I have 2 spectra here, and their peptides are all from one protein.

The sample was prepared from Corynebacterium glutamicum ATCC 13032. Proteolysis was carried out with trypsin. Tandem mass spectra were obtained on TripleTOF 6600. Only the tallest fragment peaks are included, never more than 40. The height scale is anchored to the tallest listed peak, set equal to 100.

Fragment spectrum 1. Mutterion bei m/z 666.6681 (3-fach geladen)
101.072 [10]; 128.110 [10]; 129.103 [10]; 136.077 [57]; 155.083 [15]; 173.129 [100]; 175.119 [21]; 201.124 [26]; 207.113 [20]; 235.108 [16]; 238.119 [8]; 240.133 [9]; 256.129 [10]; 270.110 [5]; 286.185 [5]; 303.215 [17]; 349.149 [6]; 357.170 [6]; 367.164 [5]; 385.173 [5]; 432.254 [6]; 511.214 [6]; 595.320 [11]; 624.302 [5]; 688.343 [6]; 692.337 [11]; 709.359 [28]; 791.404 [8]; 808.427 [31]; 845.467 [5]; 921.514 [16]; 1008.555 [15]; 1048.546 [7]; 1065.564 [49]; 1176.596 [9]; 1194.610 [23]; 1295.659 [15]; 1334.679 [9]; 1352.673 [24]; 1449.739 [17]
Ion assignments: y1 +R at 175.119; y2 +K at 303.215; y3 +E at 432.254; y4 +Y at 595.320; y5 +N at 709.359; y6 +V at 808.427; y7 +I at 921.514; y8 +S at 1008.555; y9 +G at 1065.564; y10 +E at 1194.610; y11 +T at 1295.659; y12 +G at 1352.673; y13 +P at 1449.739; b2 +TV at 201.124; y2-NH3 at 286.185; y5-NH3 at 692.337; y6-NH3 at 791.404; y9-NH3 at 1048.546; y10-H2O at 1176.596; y12-H2O at 1334.679; a2 at 173.129; internal-PG at 155.083; internal-YA-CO at 207.113; internal-YA at 235.108; internal-PGT-H2O at 238.119; internal-PGT at 256.129; internal-YAN at 349.149; internal-PGTE at 385.173; imm Y at 136.077
Top hit: TVYANPGTEGSIVNYEKR
Estimated probability: 0.99

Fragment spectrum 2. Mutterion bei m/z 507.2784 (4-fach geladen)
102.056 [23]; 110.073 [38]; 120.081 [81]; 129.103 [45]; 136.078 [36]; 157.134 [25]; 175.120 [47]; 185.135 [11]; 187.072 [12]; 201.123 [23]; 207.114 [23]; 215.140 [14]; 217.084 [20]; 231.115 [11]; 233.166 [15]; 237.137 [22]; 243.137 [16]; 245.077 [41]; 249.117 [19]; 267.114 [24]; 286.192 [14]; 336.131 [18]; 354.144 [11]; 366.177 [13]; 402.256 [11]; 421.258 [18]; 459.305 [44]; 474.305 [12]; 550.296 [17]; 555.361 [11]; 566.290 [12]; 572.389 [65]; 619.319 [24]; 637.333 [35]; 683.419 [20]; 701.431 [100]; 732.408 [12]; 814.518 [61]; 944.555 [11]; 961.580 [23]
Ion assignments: y1 +R at 175.120; y4 +GVK at 459.305; y5 +L at 572.389; y6 +E at 701.431; y7 +L at 814.518; y8 +F at 961.580; b4 at 421.258; b5 +E at 550.296; b6 +S at 637.333; y2-NH3 at 286.192; y5-NH3 at 555.361; y6-H2O at 683.419; y8-NH3 at 944.555; b6-H2O at 619.319; b7-H2O at 732.408; a2 at 157.134; internal-AD at 187.072; internal-SI at 201.123; internal-LE-CO at 215.140; internal-ES at 217.084; internal-VH at 237.137; internal-LE at 243.137; internal-DE at 245.077; internal-HES-H2O at 336.131; internal-HES at 354.144; internal-VHE at 366.177; imm E at 102.056; imm H at 110.073; imm F at 120.081
Top hit: ALVHESIADEFLELGVKR
Estimated probability: 0.99

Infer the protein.
NAD-dependent aldehyde dehydrogenases (Cgl2796, Q8NLZ0).

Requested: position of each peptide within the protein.
TVYANPGTEGSIVNYEKR (2-19), ALVHESIADEFLELGVKR (308-325).

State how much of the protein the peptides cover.
7% of the sequence (36 out of 506 residues).